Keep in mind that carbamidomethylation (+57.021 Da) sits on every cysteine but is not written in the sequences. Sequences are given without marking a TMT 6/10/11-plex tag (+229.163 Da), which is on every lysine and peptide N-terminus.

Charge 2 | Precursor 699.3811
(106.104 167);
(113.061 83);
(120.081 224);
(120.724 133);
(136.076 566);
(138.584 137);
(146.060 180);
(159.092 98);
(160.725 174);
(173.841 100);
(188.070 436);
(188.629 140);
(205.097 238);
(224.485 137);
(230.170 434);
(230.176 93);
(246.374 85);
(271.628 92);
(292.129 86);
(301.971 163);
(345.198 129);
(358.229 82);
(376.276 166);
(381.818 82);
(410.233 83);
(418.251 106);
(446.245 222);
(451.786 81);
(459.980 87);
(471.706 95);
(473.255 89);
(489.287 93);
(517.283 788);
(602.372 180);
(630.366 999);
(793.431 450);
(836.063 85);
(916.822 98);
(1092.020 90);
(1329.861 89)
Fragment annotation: {"205.097": "y1 +W", "292.129": "y2 +S", "345.198": "b1 +D", "446.245": "b2 +T", "517.283": "b3 +A", "630.366": "b4 +I", "793.431": "b5 +Y", "418.251": "a2", "489.287": "a3", "602.372": "a4", "136.076": "immonium Y", "159.092": "immonium W", "230.170": "whole tag"}
Matches: {"DTAIYLVTSW": "99%"}
Modified residues: only the fixed ones | Calculated mass: 1396.7441 Da | Protein match: Exportin-2 (Cse1, Q9XZU1) | Protein positions: 431-440 | Protein's organism: Drosophila melanogaster | Precursor neutral mass: 1396.748 Da | Specificity: one end was not made by the enzyme | Residues whose order the peaks leave open: L6-T8

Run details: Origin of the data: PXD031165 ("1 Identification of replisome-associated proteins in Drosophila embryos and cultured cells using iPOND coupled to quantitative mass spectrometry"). Sample: Drosophila melanogaster. Sample conditions: material: whole embryos; time: 3-5 h after egg laying (post-MZT); extract: iPOND streptavidin pull-down of EdU-labelled nascent chromatin; multiplexed conditions: EdU pulse and thymidine chase replicates. Enzyme: trypsin. Fragmentation type: HCD.